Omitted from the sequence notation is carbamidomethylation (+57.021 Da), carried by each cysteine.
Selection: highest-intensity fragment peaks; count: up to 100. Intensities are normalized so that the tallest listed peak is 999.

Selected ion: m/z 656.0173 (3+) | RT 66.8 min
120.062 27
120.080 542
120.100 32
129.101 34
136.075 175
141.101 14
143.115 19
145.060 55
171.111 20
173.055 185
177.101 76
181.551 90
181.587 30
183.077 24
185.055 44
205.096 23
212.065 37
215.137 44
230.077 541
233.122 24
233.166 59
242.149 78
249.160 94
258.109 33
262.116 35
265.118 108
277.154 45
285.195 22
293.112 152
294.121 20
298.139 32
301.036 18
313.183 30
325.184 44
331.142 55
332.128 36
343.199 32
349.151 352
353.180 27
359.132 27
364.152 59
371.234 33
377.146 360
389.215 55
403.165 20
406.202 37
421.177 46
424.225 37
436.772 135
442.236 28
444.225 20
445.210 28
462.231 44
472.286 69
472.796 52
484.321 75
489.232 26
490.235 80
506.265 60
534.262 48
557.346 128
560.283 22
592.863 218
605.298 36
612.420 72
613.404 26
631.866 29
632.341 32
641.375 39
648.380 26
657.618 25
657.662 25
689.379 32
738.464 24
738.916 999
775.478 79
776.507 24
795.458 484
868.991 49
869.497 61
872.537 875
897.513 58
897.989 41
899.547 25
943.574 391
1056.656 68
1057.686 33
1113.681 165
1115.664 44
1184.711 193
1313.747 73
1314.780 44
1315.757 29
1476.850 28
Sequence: DGGFIYEAGLAPYKLRPV (99%)
Mods: none; Mass error: -3.0 ppm; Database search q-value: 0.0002
Fragment annotation: imm F at 120.08; imm Y at 136.08; a2+ at 145.06; internal GL at 171.11; b2+ at 173.06; internal GF-CO at 177.10; internal GF at 205.10; b3-H2O+ at 212.07; y2+ at 215.14; b3+ at 230.08; internal AGL at 242.15; internal IY-CO at 249.16; internal EAG at 258.11; internal YE-CO at 265.12; internal IY at 277.15; internal YE at 293.11; a4+ at 349.15; b4-H2O+ at 359.13; internal YEA at 364.15; y3+ at 371.23; b4+ at 377.15; internal FIY at 424.23; y7++ at 436.77; y8++ at 472.29; y4+ at 484.32; b5+ at 490.24; y10++ at 557.35; y11++ at 592.86; y5+ at 612.42; y12-H2O++ at 648.38; y13++ at 738.92; y6+ at 775.48; y14++ at 795.46; y15++ at 868.99; y15++ 13C at 869.50; y7+ at 872.54; y16++ at 897.51; y8+ at 943.57; y9+ at 1056.66; y10+ at 1113.68; y11+ at 1184.71; y12+ at 1313.75; y13+ at 1476.85

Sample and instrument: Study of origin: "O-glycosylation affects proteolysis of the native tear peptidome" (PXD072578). The biological source of the sample is Homo sapiens. Tear proteins reduced (DTT) and alkylated (IAA), passed through 10 kDa filter; filtrate peptides desalted on Strata-X SPE; nanoLC on Ultimate3000 with Orbitrap Eclipse, HCD-product-dependent ETD/EThcD; Byonic search. Sample details: material: tear fluid; extract: endogenous peptides (10 kDa filtrate). The spectra come from peptides that were not subjected to protease digestion. Spectra were acquired by HCD fragmentation; the instrument was Orbitrap Eclipse.